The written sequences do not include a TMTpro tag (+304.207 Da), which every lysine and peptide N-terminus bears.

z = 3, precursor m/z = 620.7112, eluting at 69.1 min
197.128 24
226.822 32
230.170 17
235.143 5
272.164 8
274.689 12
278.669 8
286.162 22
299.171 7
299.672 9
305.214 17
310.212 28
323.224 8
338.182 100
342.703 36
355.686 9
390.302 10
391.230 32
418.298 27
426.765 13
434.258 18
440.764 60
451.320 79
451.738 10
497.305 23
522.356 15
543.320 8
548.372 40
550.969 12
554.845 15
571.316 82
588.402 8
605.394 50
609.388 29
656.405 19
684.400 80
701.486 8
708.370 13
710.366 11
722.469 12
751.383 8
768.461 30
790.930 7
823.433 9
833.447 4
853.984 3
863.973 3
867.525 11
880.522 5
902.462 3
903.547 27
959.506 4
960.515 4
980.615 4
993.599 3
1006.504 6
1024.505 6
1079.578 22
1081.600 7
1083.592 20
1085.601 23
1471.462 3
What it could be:
#1 EHIPVLVYGPK	0.99
Modifications: only the fixed ones; Theoretical neutral mass: 1859.1166 Da; Error: -2.6 ppm; Bond coverage: 10 of 10; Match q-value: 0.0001; Precursor neutral mass: 1859.112 Da; Residues whose order the peaks leave open: none
Assigned peaks: 197.128 is int. PV, 274.689 is y2(2+), 286.162 is b2(2+), 305.214 is intact tag, 310.212 is int. IPV, 342.703 is b3(2+), 391.230 is b4(2+), 434.258 is b1, 440.764 is b5(2+), 451.320 is y1, 497.305 is b6(2+), 543.320 is a2, 548.372 is y2, 571.316 is b2, 605.394 is y3, 656.405 is a3, 684.400 is b3, 768.461 is y4, 867.525 is y5, 880.522 is b5, 980.615 is y6, 993.599 is b6

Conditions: Protease: trypsin. Instrument used: Orbitrap Fusion Lumos.